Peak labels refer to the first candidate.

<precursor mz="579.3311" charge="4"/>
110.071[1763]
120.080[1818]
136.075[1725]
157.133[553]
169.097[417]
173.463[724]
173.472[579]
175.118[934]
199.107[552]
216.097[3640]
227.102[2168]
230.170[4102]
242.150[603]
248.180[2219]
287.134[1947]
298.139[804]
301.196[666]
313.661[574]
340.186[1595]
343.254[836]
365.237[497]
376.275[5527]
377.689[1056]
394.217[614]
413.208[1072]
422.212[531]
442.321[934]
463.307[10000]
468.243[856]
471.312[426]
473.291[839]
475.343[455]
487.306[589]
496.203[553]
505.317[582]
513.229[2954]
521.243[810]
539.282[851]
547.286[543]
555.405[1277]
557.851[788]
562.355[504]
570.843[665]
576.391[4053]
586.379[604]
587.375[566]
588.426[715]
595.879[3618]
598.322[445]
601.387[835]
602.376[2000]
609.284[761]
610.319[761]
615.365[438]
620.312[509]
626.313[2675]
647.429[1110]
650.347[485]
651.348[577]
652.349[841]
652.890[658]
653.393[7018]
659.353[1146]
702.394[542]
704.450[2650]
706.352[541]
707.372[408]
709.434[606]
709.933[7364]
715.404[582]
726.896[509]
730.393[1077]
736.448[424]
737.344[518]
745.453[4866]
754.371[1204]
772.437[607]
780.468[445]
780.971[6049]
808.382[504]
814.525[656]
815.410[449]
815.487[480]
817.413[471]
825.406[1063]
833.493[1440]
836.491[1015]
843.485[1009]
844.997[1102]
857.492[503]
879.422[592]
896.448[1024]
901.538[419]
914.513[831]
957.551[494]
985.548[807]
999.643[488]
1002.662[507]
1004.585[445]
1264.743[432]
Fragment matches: y1 (376.28), y2 (463.31), y3 (576.39), y4 (647.43), y5 (704.45), y6 (833.49), y7++ (595.88), y8++ (653.39), y9++ (709.93), y10++ (745.45), y11++ (780.97), y12++ (845.00), y13++ (901.54), b2 (216.10), b3 (287.13), b5 (513.23), b6 (626.31), b7 (754.37), b8 (825.41), b9 (896.45), y6-H2O (815.49), y10-H2O++ (736.45), y12-NH3++ (836.49), y14-NH3++ (957.55), b5-NH3 (496.20), b6-NH3 (609.28), b7-NH3 (737.34), b8-NH3 (808.38), b9-NH3 (879.42), a6 (598.32), internal AP (169.10), internal PE-CO (199.11), internal PE (227.10), internal IQ (242.15), internal APE (298.14), internal PEI (340.19), internal PEIQ (468.24), internal DK(tmt) (473.29), internal K(tmt)E (487.31), internal PEIQA (539.28), internal IDK(tmt) (586.38), internal PEIQAA (610.32), internal K(tmt)EGA (615.37), internal DK(tmt)EG (659.35), cleaved tag (230.17)
Leading candidate: TNAPEIQAAIDK(tmt)EGAISK(tmt) - firm, 99%
PTMs: a TMT 6/10/11-plex tag on K12 and a TMT 6/10/11-plex tag on K18; Chemical formula: C95[13C]8H174N24[15N]2O33; Calculated monoisotopic mass: 2313.2946 Da; Matched intensity: 68%; Bonds covered: 15 of 17; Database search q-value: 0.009; Source protein: ATP synthase subunit alpha (CTHT_0073120, G0SHR7); Taxon: Chaetomium thermophilum; Observed mass: 2313.295 Da; Order not shown by the fragments: T1-N2, P4-E5

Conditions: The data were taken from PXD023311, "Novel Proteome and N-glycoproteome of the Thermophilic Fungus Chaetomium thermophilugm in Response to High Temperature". The sample was obtained from Thermochaetoides thermophila. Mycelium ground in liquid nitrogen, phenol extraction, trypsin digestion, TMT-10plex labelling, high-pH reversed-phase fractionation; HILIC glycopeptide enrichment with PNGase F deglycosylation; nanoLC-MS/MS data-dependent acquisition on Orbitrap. Experimental condition: strain: CGMCC 3.17990; material: mycelium; medium: CCM medium; time: 3 days growth; temperature: 30, 50 and 55 °C mixed in one TMT set; fraction: 12. The digestion used trypsin. Which instrument and fragmentation? Q Exactive Plus and HCD.